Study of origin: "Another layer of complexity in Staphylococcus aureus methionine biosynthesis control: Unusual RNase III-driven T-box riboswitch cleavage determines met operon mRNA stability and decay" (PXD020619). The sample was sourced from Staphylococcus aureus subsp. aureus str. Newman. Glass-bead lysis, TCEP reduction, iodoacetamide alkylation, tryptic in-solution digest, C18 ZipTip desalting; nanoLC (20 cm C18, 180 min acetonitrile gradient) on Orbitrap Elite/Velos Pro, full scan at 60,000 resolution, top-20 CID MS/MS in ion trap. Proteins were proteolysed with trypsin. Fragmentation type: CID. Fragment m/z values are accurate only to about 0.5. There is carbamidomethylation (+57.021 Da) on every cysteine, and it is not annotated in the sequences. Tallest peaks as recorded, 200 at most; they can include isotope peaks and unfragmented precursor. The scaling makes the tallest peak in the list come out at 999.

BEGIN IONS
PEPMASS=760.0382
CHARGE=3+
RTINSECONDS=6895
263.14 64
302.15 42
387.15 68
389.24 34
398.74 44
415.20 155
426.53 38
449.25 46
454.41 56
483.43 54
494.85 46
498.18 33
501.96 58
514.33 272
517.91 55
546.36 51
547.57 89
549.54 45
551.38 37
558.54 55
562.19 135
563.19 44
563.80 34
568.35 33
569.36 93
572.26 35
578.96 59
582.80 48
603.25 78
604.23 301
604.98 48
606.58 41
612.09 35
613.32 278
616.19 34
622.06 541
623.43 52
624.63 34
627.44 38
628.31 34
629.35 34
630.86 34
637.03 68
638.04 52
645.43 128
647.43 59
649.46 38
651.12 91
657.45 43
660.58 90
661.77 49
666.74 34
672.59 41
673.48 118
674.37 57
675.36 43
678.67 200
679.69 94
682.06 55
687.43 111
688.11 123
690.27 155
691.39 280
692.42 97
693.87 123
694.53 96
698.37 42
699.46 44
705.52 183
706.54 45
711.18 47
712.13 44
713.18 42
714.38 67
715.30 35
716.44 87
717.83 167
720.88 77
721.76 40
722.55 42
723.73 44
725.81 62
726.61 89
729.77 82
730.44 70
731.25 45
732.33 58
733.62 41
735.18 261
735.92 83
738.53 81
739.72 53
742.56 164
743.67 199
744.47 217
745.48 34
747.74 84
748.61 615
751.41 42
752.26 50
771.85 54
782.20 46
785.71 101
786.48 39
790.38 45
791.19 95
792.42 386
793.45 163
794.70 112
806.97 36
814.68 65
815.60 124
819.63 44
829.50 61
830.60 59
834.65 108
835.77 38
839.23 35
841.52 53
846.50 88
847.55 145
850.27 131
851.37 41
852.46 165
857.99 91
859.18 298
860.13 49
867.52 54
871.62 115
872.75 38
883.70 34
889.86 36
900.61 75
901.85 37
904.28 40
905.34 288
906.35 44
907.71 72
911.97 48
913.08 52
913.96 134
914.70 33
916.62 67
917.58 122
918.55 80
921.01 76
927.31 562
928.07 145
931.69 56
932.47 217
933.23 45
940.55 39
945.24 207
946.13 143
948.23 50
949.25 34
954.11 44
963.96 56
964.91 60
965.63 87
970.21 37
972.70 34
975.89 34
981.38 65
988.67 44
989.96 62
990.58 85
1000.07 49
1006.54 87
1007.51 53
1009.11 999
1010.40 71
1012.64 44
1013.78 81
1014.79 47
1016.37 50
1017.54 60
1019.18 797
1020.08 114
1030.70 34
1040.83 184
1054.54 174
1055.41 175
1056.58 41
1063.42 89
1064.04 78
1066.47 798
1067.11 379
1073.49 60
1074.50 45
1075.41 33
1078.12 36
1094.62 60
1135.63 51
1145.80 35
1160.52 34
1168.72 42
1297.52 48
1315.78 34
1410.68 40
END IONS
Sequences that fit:
1. FYHVPDGITIETLTEK(+8.01)YDE - very high
Monoisotopic mass: 2277.0932 Da; Error: -0.2 ppm; Share of listed intensity explained: 18%; Bonds covered: 8 of 18; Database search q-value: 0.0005; From protein: Uncharacterized protein (NWMN_1200, A0A0H3K8B5); Neutral mass: 2277.093 Da
Annotation: 263.14: y2; 562.19: y4; 563.19: y4 isotope; 687.43: b12(2+); 691.39: y5; 692.42: y5 isotope; 792.42: y6; 793.45: y6 isotope; 794.70: b14(2+); 859.18: b15(2+); 905.34: y7; 906.35: y7 isotope; 927.31: b16(2+); 1006.54: y8; 1007.51: y8 isotope; 1066.47: y18(2+) or b18(2+); 1135.63: y9